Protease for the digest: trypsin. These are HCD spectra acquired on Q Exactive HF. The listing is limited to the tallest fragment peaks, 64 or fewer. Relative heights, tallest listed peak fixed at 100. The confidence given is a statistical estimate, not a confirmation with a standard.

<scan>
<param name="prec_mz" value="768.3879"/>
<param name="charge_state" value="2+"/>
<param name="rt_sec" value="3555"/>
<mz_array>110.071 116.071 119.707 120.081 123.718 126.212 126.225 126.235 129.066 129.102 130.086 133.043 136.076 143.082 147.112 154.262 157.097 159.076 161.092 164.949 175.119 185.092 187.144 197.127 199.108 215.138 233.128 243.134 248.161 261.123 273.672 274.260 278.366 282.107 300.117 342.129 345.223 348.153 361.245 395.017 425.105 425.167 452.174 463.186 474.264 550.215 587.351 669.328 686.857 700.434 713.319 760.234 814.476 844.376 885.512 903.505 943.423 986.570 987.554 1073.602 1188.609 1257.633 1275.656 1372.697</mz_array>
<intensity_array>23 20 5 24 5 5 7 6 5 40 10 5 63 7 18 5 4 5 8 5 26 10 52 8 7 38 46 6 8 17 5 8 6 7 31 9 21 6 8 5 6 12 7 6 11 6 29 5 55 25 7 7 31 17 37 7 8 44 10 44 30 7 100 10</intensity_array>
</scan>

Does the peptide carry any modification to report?
No, nothing to report.

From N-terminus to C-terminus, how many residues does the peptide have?
14 amino acid residues.

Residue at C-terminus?
R, arginine.

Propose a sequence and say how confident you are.
#1 YPSDSTANLLEAVR (confidence 99%)

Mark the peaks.
imm. Y at 136.076 | internal PS-CO at 157.097 | y1 at 175.119 | internal PS at 185.092 | internal LE-CO at 215.138 | a2 at 233.128 | internal LE at 243.134 | b2 at 261.123 | internal PSD-H2O at 282.107 | internal PSD at 300.117 | y3 at 345.223 | b3 at 348.153 | b4 at 463.186 | y4 at 474.264 | b5 at 550.215 | y5 at 587.351 | y13^2 at 686.857 | y6 at 700.434 | y7 at 814.476 | y8 at 885.512 | y9 at 986.570 | y10 at 1073.602 | y11 at 1188.609 | y12-H2O at 1257.633 | y12 at 1275.656 | y13 at 1372.697

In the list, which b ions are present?
b2, b3, b4 and b5.